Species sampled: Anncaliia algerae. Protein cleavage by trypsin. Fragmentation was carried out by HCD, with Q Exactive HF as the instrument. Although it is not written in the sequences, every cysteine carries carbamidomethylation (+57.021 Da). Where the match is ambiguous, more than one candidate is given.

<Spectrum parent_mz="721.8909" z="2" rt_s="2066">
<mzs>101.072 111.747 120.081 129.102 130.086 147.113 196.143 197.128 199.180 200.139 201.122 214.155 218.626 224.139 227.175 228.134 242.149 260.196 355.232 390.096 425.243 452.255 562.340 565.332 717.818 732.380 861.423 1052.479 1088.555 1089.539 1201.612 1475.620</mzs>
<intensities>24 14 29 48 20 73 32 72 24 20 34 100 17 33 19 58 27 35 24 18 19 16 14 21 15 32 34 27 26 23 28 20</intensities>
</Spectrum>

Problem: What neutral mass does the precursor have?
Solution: In daltons, 1441.767, from (m/z − 1.00728) × 2.

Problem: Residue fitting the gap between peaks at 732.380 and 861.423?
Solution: Gap of 129.043 observed, consistent with residue mass 129.043 for glutamate (E).

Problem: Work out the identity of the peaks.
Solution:
mz,ion
147.113,y_1 +K
260.196,y_2 +L
732.380,y_6
861.423,y_7 +E
1088.555,y_9 +NL
1201.612,y_10 +L
242.149,b_2 +QL
355.232,b_3 +L
129.102,y_1-18
130.086,y_1-17
224.139,b_2-18
452.255,b_4-17
565.332,b_5-17
1052.479,b_9-18
101.072,a_1
214.155,a_2
199.180,internal LL-28
200.139,internal LN-28
227.175,internal LL
228.134,internal LN

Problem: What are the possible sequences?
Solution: QLLNLEDEDILK (prob. 99%)

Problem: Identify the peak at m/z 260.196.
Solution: The ion y_2 accounts for m/z 260.196: the last 2 residues (LK), charge 1+.

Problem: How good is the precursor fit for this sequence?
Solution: Theoretical m/z 721.8905; mass error +0.6 ppm.

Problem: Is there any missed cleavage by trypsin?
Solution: Count: 0.